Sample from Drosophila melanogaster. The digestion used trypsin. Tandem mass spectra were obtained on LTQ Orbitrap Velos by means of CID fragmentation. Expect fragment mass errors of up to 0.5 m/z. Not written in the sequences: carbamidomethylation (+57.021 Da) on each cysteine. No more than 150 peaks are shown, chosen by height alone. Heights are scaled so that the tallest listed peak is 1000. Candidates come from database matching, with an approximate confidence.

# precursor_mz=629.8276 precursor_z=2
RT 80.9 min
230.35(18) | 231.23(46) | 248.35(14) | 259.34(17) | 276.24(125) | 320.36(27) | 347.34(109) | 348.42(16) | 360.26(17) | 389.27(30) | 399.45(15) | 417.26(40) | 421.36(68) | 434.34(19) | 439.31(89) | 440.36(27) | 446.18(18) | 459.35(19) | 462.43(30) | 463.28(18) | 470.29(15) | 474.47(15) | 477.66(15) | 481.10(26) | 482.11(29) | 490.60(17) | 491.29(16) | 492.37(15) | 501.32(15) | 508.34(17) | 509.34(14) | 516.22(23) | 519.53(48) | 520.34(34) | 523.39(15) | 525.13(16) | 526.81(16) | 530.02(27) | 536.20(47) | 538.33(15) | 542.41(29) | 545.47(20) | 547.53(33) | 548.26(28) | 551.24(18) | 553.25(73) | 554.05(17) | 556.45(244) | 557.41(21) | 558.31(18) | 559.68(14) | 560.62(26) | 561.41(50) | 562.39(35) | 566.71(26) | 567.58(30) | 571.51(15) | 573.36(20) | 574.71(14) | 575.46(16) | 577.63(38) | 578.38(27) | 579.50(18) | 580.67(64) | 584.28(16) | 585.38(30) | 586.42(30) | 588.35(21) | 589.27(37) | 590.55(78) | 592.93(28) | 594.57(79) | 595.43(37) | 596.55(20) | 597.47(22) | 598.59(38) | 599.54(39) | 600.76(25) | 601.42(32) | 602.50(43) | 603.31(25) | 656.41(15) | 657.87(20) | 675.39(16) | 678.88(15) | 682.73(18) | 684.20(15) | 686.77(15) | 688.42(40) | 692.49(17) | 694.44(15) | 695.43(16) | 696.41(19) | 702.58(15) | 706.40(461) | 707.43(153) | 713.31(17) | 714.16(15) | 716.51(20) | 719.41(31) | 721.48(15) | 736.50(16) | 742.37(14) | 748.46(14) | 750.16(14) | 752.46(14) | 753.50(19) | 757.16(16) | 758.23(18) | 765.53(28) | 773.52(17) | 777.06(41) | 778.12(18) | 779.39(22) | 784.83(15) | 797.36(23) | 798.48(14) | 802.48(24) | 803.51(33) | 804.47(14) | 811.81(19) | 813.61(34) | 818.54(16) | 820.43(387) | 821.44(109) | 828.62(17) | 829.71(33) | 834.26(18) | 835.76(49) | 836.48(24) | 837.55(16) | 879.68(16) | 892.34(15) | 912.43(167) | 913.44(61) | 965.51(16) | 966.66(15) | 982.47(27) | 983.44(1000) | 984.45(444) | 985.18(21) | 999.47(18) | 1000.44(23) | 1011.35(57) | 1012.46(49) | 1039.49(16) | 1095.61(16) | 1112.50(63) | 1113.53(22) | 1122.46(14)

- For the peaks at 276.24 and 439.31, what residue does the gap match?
  Gap 163.07: tyrosine (Y), residue mass 163.06.

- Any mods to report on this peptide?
  No, there is none to report.

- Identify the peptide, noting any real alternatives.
  FKYNPFDVTK
Chance of being right: 0.99
Next best: -

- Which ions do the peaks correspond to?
  - 276.24: b(2)
- 347.34: y(3)
- 439.31: b(3)
- 440.36: b(3)+i
- 536.20: b(4)-NH3
- 553.25: b(4)
- 556.45: y(9)(2+)
- 688.42: y(6)-H2O
- 706.40: y(6)
- 707.43: y(6)+i
- 779.39: b(6)-H2O
- 797.36: b(6)
- 798.48: b(6)+i
- 802.48: y(7)-H2O
- 820.43: y(7)
- 821.44: y(7)+i
- 912.43: b(7)
- 913.44: b(7)+i
- 983.44: y(8)
- 984.45: y(8)+i
- 1112.50: b(9)
- 1113.53: b(9)+i

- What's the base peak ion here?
  What appears at m/z 983.44 is y(8), namely the last 8 residues (YNPFDVTK), charge 1+.

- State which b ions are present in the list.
  b2, b3, b4, b6, b7 and b9.

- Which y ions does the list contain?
  y3, y6, y7, y8 and y9.